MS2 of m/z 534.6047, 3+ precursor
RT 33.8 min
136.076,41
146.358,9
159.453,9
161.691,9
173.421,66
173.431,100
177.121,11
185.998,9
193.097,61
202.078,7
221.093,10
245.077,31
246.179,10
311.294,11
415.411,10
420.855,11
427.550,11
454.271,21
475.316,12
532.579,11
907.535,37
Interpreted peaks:
y2	246.179
y8	907.535
y8^2+	454.271
b2	221.093
a2	193.097
imm(Y)	136.076
Possible identities:
#1 GYDEMVPHQISVVK [uncertain, 60%]
Neutral mass: 1600.792 Da

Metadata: Digestion enzyme: trypsin. Instrument and fragmentation method: Orbitrap Fusion, HCD.